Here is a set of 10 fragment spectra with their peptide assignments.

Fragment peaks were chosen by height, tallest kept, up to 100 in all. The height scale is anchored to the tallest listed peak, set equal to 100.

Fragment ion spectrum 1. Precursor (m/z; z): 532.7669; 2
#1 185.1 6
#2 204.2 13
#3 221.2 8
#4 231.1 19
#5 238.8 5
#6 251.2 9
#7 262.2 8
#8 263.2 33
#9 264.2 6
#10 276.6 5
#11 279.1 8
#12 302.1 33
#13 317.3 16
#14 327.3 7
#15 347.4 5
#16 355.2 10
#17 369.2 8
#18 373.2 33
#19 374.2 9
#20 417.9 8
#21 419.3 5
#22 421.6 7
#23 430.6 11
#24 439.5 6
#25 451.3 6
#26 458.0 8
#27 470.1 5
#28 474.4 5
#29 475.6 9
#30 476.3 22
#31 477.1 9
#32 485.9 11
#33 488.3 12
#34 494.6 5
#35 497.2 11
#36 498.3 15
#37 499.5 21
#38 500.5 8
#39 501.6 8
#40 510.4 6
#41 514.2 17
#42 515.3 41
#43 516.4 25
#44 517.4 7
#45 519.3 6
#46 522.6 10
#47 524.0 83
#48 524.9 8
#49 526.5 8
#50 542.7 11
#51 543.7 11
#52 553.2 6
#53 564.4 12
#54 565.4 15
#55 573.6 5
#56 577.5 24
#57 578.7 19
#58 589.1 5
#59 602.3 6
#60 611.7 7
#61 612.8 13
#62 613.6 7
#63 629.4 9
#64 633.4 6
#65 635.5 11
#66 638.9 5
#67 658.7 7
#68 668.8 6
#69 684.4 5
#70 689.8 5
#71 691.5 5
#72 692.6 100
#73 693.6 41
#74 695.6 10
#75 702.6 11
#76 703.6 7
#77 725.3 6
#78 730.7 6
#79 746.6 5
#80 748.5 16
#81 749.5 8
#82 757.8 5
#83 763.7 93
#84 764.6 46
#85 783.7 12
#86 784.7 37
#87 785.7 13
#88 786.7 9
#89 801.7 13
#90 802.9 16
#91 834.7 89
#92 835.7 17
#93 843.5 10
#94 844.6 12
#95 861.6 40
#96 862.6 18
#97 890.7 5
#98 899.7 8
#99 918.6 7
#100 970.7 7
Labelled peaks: 204.2 -> y2 +GK; 317.3 -> y3 +L; 430.6 -> y4 +L; 577.5 -> y5 +F; 692.6 -> y6 +D; 763.7 -> y7 +A; 834.7 -> y8 +A; 417.9 -> y8^2; 475.6 -> y9^2 +D; 231.1 -> b2 +DD; 302.1 -> b3 +A; 373.2 -> b4 +A; 488.3 -> b5 +D; 635.5 -> b6 +F; 748.5 -> b7 +L; 861.6 -> b8 +L; 918.6 -> b9 +G; 746.6 -> y7-NH3; 355.2 -> b4-H2O; 843.5 -> b8-H2O; 524.0 -> precursor-H2O^2; 374.2 -> b4 isotope; 693.6 -> y6 isotope; 749.5 -> b7 isotope; 764.6 -> y7 isotope; 835.7 -> y8 isotope; 862.6 -> b8 isotope
Match: DDAADFLLGK (99%)
Elemental formula: C47H73N11O17; Intensity explained: 52%; Bond coverage: 9 of 9; Protein: Lipoxygenase (SELMODRAFT_441081, D8RHQ8); Position in protein: 96-105; Protein's organism: Selaginella moellendorffii; Precursor neutral mass: 1063.519 Da; Stretches of unproven order: none

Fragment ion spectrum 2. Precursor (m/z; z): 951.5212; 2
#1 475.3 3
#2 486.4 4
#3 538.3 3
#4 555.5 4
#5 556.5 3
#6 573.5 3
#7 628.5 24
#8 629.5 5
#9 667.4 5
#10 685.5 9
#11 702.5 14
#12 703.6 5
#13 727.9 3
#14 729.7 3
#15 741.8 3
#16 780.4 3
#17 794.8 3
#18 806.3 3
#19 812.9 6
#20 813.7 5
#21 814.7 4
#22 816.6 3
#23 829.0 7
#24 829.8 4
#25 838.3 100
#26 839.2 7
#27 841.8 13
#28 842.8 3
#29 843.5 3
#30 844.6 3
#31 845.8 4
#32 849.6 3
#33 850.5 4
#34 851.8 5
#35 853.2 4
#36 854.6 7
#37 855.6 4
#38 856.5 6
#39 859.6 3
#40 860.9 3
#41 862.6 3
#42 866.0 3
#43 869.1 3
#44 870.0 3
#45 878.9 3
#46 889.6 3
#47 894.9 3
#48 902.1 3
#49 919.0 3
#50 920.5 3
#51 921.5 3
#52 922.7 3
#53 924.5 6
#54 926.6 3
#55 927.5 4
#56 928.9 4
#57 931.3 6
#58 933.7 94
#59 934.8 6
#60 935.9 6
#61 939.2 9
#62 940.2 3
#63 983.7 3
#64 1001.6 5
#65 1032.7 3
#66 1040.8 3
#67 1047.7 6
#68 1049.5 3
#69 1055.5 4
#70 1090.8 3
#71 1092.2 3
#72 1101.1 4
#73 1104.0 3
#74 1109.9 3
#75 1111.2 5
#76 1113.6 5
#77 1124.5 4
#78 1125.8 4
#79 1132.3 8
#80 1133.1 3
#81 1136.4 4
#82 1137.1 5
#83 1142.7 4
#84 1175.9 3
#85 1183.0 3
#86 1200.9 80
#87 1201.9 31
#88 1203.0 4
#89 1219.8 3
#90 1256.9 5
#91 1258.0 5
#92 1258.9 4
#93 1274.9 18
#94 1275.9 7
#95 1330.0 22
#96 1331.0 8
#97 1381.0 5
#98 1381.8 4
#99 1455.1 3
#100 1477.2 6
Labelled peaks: 628.5 -> y6; 741.8 -> y7 +I; 812.9 -> y8 +A; 1200.9 -> y12; 1330.0 -> y13 +E; 838.3 -> y16^2 +PTF; 573.5 -> b5; 702.5 -> b6 +E; 856.5 -> b8 +PG; 1090.8 -> b10 +SF; 1274.9 -> b12 +AI; 1183.0 -> y12-H2O; 555.5 -> b5-H2O; 685.5 -> b6-NH3; 926.6 -> b9-NH3; 1256.9 -> b12-H2O; 629.5 -> y6 isotope; 703.6 -> b6 isotope; 1201.9 -> y12 isotope; 1275.9 -> b12 isotope; 1331.0 -> y13 isotope
Match: LNPTFEPGSFAIPIASIK (99%)
Elemental formula: C90H140N20O25; Intensity explained: 47%; Bond coverage: 7 of 17; Precursor neutral mass: 1901.028 Da; Stretches of unproven order: L1-N2, P3-F5, P7-G8, S9-F10, P13-K18

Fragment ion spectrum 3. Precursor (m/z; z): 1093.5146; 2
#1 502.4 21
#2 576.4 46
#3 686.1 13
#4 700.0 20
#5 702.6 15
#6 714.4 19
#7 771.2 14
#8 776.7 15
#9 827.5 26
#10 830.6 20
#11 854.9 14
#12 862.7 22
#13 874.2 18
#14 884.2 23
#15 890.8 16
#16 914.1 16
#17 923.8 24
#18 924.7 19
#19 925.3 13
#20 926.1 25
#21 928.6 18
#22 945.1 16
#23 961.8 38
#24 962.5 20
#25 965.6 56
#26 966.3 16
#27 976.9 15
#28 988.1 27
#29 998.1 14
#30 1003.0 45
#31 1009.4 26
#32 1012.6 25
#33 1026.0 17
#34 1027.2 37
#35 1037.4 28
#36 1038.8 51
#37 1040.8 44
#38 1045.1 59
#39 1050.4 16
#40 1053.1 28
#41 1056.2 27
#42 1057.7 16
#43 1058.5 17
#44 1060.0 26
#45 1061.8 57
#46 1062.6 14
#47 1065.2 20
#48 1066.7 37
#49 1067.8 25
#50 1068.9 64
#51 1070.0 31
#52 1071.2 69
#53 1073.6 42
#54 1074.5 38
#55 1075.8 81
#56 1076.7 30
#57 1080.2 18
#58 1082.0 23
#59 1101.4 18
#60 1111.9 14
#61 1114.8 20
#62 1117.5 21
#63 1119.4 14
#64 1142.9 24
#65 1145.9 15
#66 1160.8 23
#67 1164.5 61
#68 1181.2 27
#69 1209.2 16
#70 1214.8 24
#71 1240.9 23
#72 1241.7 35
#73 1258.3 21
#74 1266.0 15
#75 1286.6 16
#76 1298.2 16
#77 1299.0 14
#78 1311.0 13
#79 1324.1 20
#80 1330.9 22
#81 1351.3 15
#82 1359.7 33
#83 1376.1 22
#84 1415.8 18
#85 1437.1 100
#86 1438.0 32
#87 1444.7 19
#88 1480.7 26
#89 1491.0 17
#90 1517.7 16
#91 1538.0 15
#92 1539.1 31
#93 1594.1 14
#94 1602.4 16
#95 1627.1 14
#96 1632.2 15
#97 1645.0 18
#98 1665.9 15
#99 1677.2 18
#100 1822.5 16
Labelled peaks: 576.4 -> y5; 776.7 -> y7 +SL; 923.8 -> y8 +F; 1111.9 -> y10 +ST; 1240.9 -> y11 +E; 1437.1 -> y13 +PV; 1538.0 -> y14 +T; 502.4 -> b5; 1075.8 -> b10; 928.6 -> b9-H2O; 1057.7 -> b10-H2O; 1076.7 -> b10 isotope; 1438.0 -> y13 isotope
Match: TAEEAM(ox)TPVESTFSLEVNSK (90%)
Elemental formula: C92H148N22O37S; Intensity explained: 17%; Bond coverage: 8 of 19; Protein: CNNM transmembrane domain-containing protein (SELMODRAFT_136713, D8R383); Position in protein: 213-232; Protein's organism: Selaginella moellendorffii; Precursor neutral mass: 2185.015 Da; Stretches of unproven order: T1-A5, P8-V9, S11-T12, S14-L15, E16-K20

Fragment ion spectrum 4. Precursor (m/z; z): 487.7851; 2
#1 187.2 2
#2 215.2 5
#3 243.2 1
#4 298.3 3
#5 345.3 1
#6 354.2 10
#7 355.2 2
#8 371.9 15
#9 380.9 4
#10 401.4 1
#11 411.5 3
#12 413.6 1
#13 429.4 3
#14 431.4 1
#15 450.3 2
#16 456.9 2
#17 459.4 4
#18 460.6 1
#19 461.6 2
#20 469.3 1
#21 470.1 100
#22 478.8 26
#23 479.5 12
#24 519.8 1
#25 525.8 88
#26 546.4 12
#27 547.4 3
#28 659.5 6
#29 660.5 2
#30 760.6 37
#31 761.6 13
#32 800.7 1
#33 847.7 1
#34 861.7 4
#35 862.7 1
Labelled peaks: 459.4 -> y4; 546.4 -> y5 +S; 760.6 -> y7 +TL; 380.9 -> y7^2; 861.7 -> y8 +T; 215.2 -> b2 +IT; 429.4 -> b4 +TL; 371.9 -> y7-H2O^2; 298.3 -> b3-H2O; 411.5 -> b4-H2O; 478.8 -> precursor-H2O^2; 460.6 -> y4 isotope; 547.4 -> y5 isotope; 761.6 -> y7 isotope; 862.7 -> y8 isotope
Match: ITTLSNGLR (99%)
Elemental formula: C41H75N13O14; Intensity explained: 36%; Bond coverage: 4 of 8; Precursor neutral mass: 973.556 Da; Stretches of unproven order: T3-L4, N6-R9

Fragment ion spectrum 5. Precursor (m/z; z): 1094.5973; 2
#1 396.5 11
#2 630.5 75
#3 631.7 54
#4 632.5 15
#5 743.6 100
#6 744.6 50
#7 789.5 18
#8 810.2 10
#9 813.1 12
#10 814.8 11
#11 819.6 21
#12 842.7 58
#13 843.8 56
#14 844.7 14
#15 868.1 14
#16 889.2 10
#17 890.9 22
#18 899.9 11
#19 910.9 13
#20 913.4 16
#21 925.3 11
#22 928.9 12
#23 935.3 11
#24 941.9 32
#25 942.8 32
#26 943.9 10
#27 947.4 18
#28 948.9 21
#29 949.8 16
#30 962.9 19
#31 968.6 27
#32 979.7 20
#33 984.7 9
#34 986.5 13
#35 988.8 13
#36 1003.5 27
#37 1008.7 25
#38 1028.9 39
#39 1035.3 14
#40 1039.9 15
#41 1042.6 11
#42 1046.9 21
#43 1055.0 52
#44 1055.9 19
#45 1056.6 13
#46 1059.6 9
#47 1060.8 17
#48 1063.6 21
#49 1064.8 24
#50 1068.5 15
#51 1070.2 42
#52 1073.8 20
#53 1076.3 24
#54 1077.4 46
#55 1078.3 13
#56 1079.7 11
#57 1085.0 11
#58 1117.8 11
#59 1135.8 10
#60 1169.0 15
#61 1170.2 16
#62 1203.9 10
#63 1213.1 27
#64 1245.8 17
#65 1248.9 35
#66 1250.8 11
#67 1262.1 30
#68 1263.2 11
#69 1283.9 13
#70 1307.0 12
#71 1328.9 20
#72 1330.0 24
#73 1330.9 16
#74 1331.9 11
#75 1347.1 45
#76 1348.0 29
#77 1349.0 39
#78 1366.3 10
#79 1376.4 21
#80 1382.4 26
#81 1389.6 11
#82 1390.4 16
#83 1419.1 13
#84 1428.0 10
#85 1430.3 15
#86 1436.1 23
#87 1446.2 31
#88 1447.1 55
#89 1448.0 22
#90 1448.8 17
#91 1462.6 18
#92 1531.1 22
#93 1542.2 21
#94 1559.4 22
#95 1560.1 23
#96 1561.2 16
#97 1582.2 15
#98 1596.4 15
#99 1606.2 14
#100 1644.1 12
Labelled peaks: 630.5 -> y6; 743.6 -> y7 +I; 842.7 -> y8 +V; 941.9 -> y9 +V; 1055.0 -> y10 +L; 948.9 -> y18^2; 1347.1 -> b12; 1446.2 -> b13 +V; 819.6 -> b7-H2O; 1117.8 -> b10-NH3; 1328.9 -> b12-H2O; 1330.0 -> b12-NH3; 1428.0 -> b13-H2O; 744.6 -> y7 isotope; 1055.9 -> y10 isotope; 1330.9 -> b12-NH3 isotope; 1348.0 -> b12 isotope
Match: EYIDSNDALLLVVIPATSVR (90%)
Elemental formula: C98H162N24O32; Intensity explained: 28%; Bond coverage: 6 of 19; Precursor neutral mass: 2187.180 Da; Stretches of unproven order: E1-Y2, I3-L10, P15-R20

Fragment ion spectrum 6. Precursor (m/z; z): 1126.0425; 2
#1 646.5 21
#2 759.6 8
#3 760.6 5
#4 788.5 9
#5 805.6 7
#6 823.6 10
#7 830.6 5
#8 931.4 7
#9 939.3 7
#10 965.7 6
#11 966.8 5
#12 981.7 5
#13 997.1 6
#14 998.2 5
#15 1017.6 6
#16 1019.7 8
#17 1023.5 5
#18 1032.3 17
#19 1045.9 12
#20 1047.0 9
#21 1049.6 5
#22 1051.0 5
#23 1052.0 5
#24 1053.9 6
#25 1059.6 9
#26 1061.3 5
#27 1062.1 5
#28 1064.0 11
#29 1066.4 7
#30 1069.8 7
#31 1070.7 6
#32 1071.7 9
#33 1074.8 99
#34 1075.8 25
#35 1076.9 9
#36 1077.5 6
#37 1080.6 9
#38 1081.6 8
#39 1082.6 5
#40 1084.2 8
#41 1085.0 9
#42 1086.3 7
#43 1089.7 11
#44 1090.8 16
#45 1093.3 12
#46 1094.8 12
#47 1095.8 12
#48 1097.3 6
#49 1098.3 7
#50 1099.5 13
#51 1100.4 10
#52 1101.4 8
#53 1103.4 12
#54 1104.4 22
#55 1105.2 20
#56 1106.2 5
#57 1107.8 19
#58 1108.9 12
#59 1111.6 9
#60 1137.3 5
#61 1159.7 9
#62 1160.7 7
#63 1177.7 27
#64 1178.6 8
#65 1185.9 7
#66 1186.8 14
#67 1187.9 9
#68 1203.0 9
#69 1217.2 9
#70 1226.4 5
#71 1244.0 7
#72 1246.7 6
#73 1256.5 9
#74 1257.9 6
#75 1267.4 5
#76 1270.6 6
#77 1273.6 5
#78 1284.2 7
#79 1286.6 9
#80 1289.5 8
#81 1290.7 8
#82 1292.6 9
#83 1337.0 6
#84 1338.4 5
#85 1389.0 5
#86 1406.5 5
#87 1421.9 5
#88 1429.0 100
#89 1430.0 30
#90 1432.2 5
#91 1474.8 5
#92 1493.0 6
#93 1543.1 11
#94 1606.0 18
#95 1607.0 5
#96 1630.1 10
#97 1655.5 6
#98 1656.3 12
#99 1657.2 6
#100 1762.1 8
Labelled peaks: 646.5 -> y6; 759.6 -> y7 +I; 830.6 -> y8 +A; 1074.8 -> y10 +PF; 1203.0 -> y11 +Q; 1429.0 -> y13 +PE; 1543.1 -> y14 +N; 1630.1 -> y15 +S; 823.6 -> b7; 1049.6 -> b9 +PE; 1177.7 -> b10 +Q; 1421.9 -> b12 +PF; 1493.0 -> b13 +A; 1606.0 -> b14 +I; 1762.1 -> b16 +GV; 1185.9 -> y11-NH3; 805.6 -> b7-H2O; 1159.7 -> b10-H2O; 1474.8 -> b13-H2O; 1246.7 -> a11; 760.6 -> y7 isotope; 1075.8 -> y10 isotope; 1178.6 -> b10 isotope; 1430.0 -> y13 isotope; 1607.0 -> b14 isotope
Match: FEDTESNPEQPFAIGVTLEK (99%)
Elemental formula: C100H151N23O36; Intensity explained: 42%; Bond coverage: 9 of 19; Protein: Peroxin/Ferlin domain-containing protein (SELMODRAFT_447723, D8T1T1); Position in protein: 150-169; Protein's organism: Selaginella moellendorffii; Precursor neutral mass: 2250.070 Da; Stretches of unproven order: F1-E5, P8-E9, P11-F12, G15-V16, T17-K20

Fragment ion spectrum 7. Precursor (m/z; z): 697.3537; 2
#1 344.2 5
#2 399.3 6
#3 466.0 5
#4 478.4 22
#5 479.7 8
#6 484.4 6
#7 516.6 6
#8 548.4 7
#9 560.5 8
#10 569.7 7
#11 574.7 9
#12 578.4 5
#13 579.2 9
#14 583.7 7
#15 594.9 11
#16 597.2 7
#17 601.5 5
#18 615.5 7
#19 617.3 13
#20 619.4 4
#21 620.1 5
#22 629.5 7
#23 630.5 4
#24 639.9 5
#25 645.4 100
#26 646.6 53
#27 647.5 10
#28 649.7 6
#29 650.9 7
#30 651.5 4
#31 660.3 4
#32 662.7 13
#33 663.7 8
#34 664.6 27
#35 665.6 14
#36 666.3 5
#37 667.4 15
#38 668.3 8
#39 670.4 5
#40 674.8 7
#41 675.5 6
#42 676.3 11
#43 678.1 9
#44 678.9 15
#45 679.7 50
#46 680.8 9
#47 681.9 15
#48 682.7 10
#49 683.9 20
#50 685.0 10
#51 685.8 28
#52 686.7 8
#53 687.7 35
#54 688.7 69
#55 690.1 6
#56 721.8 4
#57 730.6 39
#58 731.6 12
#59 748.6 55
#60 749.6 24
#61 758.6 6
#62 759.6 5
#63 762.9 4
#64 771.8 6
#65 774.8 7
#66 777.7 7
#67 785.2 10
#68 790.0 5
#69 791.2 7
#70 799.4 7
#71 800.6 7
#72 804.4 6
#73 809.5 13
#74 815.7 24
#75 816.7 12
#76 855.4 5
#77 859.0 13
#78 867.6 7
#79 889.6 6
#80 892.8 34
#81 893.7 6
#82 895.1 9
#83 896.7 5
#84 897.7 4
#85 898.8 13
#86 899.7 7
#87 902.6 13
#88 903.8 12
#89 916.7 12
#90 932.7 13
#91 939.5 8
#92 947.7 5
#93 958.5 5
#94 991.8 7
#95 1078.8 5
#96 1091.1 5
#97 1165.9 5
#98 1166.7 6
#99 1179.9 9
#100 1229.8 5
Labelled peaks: 478.4 -> y4; 664.6 -> y5 +W; 777.7 -> y6 +L; 892.8 -> y7 +D; 991.8 -> y8 +V; 1078.8 -> y9 +S; 1165.9 -> y10 +S; 617.3 -> b6; 730.6 -> b7 +L; 916.7 -> b8 +W; 484.4 -> b5-H2O; 1229.8 -> b11-H2O; 688.7 -> precursor-H2O^2; 665.6 -> y5 isotope; 731.6 -> b7 isotope; 893.7 -> y7 isotope
Match: LDSSVDLWPYAK (99%)
Elemental formula: C65H96N14O20; Intensity explained: 23%; Bond coverage: 7 of 11; Precursor neutral mass: 1392.693 Da; Stretches of unproven order: L1-D2, P9-K12

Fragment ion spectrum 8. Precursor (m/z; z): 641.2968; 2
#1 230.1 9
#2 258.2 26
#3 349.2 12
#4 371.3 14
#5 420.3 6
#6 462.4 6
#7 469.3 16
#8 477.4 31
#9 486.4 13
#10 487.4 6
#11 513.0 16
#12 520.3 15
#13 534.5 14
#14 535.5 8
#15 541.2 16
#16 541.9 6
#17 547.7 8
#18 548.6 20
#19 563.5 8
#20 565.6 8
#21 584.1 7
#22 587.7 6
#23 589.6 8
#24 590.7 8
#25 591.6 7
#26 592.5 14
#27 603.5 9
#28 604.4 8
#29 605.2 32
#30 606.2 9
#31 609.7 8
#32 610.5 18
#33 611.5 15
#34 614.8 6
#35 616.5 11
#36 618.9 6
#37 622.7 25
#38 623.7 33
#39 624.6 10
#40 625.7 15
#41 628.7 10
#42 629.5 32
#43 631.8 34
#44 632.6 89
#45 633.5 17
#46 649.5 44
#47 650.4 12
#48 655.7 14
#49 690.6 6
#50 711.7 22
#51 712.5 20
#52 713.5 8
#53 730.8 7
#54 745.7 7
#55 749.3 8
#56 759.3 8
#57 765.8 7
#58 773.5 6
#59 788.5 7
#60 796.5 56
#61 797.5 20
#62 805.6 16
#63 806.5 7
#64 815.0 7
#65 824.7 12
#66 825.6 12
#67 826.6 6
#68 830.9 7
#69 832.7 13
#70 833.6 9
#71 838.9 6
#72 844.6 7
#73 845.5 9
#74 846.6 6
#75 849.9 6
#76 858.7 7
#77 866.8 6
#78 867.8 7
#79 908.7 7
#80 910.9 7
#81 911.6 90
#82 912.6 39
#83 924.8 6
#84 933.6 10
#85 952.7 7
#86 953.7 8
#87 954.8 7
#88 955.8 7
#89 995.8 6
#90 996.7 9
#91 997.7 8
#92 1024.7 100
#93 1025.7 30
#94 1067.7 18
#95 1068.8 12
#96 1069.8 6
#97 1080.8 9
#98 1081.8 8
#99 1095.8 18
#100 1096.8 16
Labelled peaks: 349.2 -> y3 +SSR; 420.3 -> y4 +A; 477.4 -> y5 +G; 592.5 -> y6 +D; 649.5 -> y7 +G; 796.5 -> y8 +F; 911.6 -> y9 +D; 1024.7 -> y10 +I; 513.0 -> y10^2; 1095.8 -> y11 +A; 548.6 -> y11^2; 258.2 -> b2 +WA; 371.3 -> b3 +I; 486.4 -> b4 +D; 633.5 -> b5 +F; 690.6 -> b6 +G; 805.6 -> b7 +D; 933.6 -> b9 +GA; 844.6 -> b8-H2O; 632.6 -> precursor-H2O^2; 650.4 -> y7 isotope; 797.5 -> y8 isotope; 806.5 -> b7 isotope; 912.6 -> y9 isotope; 1025.7 -> y10 isotope
Match: WAIDFGDGASSR (99%)
Elemental formula: C56H80N16O19; Intensity explained: 47%; Bond coverage: 9 of 11; Protein: ER membrane protein complex subunit 4 (SELMODRAFT_168891, D8R7Z7); Position in protein: 10-21; Protein's organism: Selaginella moellendorffii; Precursor neutral mass: 1280.579 Da; Stretches of unproven order: S10-R12

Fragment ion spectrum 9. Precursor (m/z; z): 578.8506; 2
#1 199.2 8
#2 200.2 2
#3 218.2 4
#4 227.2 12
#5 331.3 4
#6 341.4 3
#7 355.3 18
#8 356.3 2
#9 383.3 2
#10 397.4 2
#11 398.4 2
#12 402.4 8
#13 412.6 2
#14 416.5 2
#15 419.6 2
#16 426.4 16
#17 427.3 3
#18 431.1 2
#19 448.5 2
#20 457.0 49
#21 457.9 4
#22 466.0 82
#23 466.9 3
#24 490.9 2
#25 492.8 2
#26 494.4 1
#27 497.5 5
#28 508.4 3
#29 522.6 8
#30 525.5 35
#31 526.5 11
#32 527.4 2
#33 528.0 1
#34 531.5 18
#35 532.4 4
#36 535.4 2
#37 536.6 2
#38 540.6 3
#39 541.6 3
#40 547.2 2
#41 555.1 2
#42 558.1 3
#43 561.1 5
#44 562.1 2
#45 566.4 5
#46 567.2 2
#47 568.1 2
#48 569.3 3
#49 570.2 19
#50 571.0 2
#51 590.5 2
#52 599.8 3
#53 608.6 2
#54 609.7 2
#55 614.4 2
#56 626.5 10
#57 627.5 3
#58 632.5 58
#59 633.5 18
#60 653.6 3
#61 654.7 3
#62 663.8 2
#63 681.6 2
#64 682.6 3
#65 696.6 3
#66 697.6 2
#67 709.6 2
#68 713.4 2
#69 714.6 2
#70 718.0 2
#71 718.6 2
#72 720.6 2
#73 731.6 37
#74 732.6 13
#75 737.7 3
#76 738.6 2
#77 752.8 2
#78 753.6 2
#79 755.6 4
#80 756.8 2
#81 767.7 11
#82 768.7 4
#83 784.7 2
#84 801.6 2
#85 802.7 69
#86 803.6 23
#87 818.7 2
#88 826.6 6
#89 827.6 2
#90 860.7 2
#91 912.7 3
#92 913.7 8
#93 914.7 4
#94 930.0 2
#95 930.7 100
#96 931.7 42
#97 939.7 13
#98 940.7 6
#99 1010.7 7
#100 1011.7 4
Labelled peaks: 218.2 -> y2 +AK; 331.3 -> y3 +L; 402.4 -> y4 +A; 531.5 -> y5 +E; 632.5 -> y6 +T; 731.6 -> y7 +V; 802.7 -> y8 +A; 930.7 -> y9 +Q; 466.0 -> y9^2; 227.2 -> b2 +LI; 355.3 -> b3 +Q; 426.4 -> b4 +A; 525.5 -> b5 +V; 626.5 -> b6 +T; 755.6 -> b7 +E; 826.6 -> b8 +A; 939.7 -> b9 +L; 1010.7 -> b10 +A; 912.7 -> y9-H2O; 913.7 -> y9-NH3; 457.0 -> y9-H2O^2; 508.4 -> b5-NH3; 608.6 -> b6-H2O; 199.2 -> a2; 497.5 -> a5; 570.2 -> precursor-H2O^2; 356.3 -> b3 isotope; 427.3 -> b4 isotope; 526.5 -> b5 isotope; 532.4 -> y5 isotope; 627.5 -> b6 isotope; 633.5 -> y6 isotope; 732.6 -> y7 isotope; 756.8 -> b7 isotope; 803.6 -> y8 isotope; 827.6 -> b8 isotope; 914.7 -> y9-NH3 isotope; 931.7 -> y9 isotope; 940.7 -> b9 isotope; 1011.7 -> b10 isotope
Match: LIQAVTEALAK (99%)
Elemental formula: C52H93N13O16; Intensity explained: 83%; Bond coverage: 9 of 10; Precursor neutral mass: 1155.687 Da; Stretches of unproven order: none

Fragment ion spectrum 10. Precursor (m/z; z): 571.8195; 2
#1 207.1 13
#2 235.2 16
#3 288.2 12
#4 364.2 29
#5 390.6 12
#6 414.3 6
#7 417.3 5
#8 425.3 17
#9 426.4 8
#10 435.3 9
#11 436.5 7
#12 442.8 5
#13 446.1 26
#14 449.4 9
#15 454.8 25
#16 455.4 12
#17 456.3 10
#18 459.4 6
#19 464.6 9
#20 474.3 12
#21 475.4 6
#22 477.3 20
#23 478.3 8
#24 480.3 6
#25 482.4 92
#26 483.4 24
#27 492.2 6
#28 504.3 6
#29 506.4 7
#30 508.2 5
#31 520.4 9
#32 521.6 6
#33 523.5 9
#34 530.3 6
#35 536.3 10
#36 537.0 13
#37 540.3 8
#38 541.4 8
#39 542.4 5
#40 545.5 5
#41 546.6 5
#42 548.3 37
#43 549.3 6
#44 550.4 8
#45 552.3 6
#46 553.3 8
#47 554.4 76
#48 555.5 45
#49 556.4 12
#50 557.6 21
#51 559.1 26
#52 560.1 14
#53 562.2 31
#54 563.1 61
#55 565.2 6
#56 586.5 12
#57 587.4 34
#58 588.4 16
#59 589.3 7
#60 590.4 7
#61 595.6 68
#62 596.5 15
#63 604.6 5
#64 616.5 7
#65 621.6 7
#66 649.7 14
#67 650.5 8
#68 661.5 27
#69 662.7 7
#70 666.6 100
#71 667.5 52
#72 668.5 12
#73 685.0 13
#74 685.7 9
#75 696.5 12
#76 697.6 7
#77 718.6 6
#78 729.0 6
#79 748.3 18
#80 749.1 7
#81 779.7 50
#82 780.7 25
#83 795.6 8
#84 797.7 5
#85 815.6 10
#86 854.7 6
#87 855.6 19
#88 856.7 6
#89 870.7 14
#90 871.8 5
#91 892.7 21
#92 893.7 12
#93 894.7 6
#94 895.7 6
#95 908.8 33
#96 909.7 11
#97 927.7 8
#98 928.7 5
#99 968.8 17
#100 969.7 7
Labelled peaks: 288.2 -> y2 +IR; 425.3 -> y3 +H; 482.4 -> y4 +G; 595.6 -> y5 +L; 666.6 -> y6 +A; 779.7 -> y7 +I; 390.6 -> y7^2; 908.8 -> y8 +E; 235.2 -> b2 +AY; 364.2 -> b3 +E; 477.3 -> b4 +I; 548.3 -> b5 +A; 661.5 -> b6 +L; 718.6 -> b7 +G; 855.6 -> b8 +H; 968.8 -> b9 +I; 459.4 -> b4-H2O; 449.4 -> a4; 563.1 -> precursor-H2O^2; 478.3 -> b4 isotope; 483.4 -> y4 isotope; 549.3 -> b5 isotope; 596.5 -> y5 isotope; 662.7 -> b6 isotope; 667.5 -> y6 isotope; 780.7 -> y7 isotope; 856.7 -> b8 isotope; 909.7 -> y8 isotope; 969.7 -> b9 isotope
Match: AYEIALGHIR (99%)
Elemental formula: C52H83N15O14; Intensity explained: 49%; Bond coverage: 8 of 9; Precursor neutral mass: 1141.624 Da; Stretches of unproven order: A1-Y2

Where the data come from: organism=Selaginella moellendorffii. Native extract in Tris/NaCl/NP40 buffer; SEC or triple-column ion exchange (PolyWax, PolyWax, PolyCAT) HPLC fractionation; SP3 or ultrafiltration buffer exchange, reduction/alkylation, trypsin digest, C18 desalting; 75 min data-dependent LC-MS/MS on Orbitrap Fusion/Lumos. Digestion: trypsin. Note that the instrument was Orbitrap Fusion Lumos. Low-resolution MS/MS; allow 0.5 m/z on fragment masses.